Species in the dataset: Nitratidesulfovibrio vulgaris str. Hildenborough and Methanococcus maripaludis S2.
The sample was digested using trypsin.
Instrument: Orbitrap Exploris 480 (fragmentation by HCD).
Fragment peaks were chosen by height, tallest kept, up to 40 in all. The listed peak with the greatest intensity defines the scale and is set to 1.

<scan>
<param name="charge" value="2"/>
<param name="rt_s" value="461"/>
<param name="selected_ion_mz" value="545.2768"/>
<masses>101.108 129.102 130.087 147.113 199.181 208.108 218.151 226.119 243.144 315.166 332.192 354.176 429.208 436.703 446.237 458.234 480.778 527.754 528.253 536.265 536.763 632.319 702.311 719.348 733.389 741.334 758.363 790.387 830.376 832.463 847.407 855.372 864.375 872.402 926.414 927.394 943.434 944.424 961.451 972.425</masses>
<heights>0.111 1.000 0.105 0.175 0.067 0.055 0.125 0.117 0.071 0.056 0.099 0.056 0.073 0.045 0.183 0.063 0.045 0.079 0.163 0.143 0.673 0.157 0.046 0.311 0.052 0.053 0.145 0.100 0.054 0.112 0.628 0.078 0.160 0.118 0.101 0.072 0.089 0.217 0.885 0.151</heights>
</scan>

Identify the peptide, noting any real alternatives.
KNGASWNNAK
Estimated confidence: 99%

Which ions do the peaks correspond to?
a1 at 101.108 | y1-H2O at 129.102 | y1-NH3 at 130.087 | y1 at 147.113 | y2 at 218.151 | b2-NH3 at 226.119 | b2 at 243.144 | y3-NH3 at 315.166 | y3 at 332.192 | b4-NH3 at 354.176 | y4-NH3 at 429.208 | b8++ at 436.703 | y4 at 446.237 | b5 at 458.234 | p-H2O++ at 536.265 | p-NH3++ at 536.763 | y5 at 632.319 | y6-NH3 at 702.311 | y6 at 719.348 | b7-NH3 at 741.334 | b7 at 758.363 | y7 at 790.387 | y8-NH3 at 830.376 | y8 at 847.407 | b8-NH3 at 855.372 | b8 at 872.402 | b9-NH3 at 926.414 | b9 at 943.434 | y9-NH3 at 944.424 | y9 at 961.451

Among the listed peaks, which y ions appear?
y1, y2, y3, y4, y5, y6, y7, y8 and y9.